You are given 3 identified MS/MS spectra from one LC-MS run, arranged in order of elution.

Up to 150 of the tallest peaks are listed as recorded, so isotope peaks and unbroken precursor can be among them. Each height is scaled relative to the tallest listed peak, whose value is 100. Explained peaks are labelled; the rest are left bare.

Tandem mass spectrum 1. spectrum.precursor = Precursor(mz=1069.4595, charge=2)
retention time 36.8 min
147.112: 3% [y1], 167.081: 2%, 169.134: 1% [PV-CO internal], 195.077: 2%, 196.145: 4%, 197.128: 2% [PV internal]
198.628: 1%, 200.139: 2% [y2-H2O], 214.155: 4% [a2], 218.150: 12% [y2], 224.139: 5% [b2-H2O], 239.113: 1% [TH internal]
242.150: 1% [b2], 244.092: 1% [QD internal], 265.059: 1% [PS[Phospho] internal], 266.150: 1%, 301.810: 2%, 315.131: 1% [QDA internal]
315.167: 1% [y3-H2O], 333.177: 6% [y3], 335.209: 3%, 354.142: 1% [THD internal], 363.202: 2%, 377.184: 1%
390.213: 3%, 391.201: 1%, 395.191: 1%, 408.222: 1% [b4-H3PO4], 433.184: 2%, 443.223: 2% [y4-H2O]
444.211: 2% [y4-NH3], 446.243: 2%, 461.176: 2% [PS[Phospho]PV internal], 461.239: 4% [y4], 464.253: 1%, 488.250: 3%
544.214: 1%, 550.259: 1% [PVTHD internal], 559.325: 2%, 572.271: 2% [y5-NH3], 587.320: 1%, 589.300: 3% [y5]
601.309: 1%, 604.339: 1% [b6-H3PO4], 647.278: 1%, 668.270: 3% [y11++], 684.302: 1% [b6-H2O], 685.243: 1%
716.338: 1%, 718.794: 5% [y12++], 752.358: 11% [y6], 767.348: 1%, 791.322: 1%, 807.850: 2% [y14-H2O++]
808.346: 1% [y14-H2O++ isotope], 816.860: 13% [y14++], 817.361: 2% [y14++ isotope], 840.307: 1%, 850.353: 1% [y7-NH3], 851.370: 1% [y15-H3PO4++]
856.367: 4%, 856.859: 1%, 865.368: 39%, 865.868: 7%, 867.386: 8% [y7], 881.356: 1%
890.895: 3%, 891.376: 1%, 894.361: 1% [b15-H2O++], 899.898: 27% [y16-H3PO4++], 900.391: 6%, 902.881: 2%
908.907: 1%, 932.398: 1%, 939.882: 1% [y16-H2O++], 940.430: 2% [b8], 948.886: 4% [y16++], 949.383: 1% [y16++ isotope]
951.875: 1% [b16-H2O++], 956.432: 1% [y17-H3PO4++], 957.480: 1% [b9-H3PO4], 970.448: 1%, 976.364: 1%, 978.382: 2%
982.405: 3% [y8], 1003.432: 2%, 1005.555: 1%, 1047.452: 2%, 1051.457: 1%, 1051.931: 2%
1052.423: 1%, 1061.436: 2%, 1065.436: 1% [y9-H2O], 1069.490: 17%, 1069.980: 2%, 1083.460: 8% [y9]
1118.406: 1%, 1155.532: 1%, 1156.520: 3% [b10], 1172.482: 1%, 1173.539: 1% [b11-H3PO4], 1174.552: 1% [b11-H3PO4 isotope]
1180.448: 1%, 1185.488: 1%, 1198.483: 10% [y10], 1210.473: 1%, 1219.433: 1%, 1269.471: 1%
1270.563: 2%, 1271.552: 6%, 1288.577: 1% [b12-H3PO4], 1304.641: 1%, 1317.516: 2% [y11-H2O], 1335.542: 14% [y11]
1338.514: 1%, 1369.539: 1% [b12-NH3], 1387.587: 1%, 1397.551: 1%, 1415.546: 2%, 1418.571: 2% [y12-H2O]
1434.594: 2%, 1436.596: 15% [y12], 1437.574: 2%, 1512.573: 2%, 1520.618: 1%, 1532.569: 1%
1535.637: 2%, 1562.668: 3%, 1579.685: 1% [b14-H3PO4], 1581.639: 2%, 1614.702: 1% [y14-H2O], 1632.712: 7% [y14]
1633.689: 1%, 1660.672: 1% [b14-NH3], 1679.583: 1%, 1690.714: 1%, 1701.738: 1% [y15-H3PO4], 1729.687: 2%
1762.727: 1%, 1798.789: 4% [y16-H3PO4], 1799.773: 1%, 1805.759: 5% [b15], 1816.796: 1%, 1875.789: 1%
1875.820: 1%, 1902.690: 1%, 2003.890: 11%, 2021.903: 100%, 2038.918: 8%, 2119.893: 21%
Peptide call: QLPS[Phospho]PVTHDTDDYQQDAK
Est. probability: 98%
Mods: phosphorylation on S4
Precursor mass error: +2.0 ppm
Species: Sordaria macrospora
Stretches of unproven order: Q1-L2, P3-S4, P5-V6

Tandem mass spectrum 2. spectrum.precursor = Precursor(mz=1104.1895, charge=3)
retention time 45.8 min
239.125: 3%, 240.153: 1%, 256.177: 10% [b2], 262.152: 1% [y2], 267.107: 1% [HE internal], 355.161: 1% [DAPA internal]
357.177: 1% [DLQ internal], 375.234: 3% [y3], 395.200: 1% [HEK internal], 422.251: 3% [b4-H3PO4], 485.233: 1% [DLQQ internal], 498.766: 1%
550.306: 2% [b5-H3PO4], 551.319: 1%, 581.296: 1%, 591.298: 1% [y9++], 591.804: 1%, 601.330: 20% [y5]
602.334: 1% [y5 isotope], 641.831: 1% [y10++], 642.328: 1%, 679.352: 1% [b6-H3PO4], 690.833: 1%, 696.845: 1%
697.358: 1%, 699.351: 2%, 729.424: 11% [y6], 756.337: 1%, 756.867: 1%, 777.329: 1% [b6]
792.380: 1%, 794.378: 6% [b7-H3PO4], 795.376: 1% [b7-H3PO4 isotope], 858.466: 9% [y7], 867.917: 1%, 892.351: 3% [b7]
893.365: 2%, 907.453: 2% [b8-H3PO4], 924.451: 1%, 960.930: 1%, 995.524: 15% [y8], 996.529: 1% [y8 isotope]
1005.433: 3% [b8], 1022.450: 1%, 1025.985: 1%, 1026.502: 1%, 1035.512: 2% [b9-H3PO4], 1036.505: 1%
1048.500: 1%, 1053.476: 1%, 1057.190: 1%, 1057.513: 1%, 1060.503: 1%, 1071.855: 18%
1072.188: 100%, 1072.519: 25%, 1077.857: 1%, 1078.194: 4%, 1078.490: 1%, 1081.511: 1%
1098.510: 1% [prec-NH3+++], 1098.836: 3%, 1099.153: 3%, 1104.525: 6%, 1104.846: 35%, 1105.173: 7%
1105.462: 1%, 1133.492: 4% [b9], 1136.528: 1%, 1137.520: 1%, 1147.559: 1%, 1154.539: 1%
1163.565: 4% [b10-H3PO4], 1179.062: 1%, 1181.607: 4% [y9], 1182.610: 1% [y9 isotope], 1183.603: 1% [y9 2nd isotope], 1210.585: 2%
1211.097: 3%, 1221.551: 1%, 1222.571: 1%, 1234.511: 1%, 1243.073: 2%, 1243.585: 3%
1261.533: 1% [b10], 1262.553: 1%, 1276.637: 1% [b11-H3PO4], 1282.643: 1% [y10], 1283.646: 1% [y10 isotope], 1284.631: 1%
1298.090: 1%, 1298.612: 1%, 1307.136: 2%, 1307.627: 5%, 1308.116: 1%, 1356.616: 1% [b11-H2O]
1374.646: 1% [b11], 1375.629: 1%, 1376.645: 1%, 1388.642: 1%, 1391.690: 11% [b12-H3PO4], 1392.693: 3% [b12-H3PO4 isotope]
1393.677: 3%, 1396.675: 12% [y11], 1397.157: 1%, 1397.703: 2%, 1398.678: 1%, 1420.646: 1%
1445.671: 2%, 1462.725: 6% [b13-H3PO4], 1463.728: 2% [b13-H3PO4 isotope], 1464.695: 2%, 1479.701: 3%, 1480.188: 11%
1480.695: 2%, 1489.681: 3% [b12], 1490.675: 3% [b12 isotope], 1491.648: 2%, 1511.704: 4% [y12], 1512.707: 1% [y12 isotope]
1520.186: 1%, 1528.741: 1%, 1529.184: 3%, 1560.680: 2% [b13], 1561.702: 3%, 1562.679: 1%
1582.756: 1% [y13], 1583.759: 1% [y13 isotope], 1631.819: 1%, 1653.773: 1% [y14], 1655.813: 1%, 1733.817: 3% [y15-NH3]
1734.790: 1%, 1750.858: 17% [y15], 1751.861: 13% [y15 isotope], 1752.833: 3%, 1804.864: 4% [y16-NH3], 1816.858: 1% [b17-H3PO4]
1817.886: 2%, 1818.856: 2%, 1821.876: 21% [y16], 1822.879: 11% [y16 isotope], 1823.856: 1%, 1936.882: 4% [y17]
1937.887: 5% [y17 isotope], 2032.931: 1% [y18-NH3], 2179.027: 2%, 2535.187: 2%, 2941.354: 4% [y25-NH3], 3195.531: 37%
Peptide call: VRPS[Phospho]QEDLQQIDAPAADNTWHEKPELSR
Est. probability: 95%
Mods: phosphorylation on S4
Precursor mass error: +1.5 ppm
Species: Sordaria macrospora
Stretches of unproven order: V1-R2, P3-E6, P24-E25, S27-R28

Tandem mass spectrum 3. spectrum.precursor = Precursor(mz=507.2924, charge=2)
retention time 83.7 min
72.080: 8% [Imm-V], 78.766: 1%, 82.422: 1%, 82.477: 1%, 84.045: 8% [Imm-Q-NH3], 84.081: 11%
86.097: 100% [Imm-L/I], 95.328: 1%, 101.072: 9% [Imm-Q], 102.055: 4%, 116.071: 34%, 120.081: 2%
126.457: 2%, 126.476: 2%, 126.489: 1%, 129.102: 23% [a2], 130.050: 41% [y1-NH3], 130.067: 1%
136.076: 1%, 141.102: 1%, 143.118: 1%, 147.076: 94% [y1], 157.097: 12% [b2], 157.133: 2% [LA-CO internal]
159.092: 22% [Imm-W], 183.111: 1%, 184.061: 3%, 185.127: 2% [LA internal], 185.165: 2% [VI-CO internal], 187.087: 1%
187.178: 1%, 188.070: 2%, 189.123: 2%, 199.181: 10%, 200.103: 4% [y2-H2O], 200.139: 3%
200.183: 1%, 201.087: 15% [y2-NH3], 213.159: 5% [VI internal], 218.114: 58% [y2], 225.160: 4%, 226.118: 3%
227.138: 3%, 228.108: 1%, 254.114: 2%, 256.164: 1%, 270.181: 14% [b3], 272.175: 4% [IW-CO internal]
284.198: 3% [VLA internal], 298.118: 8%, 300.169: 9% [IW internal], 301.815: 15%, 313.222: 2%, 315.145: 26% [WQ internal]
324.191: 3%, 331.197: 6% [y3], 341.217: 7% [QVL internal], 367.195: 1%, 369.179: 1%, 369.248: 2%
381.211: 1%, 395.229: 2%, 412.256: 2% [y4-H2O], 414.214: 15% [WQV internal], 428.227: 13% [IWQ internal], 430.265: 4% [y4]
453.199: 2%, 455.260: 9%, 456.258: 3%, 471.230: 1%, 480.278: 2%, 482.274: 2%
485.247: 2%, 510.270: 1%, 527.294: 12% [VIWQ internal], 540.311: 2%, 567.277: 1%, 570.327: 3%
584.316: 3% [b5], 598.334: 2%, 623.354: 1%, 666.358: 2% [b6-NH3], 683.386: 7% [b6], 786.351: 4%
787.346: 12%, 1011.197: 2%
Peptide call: GVIWQVLAQ
Est. probability: 99%
Mods: none
Precursor mass error: -0.3 ppm
Species: Sordaria macrospora
Cleavage: one end was not made by the enzyme
Stretches of unproven order: G1-V2, W4-Q5

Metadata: organism=Sordaria macrospora. The sample: strain: R19027 (wild type); genotype: wild type; genome: PRJNA391581; material: mycelium; time: 7 days; medium: BMM liquid medium; method: trypsin digestion, pH 8. Peptides were produced with trypsin as the protease.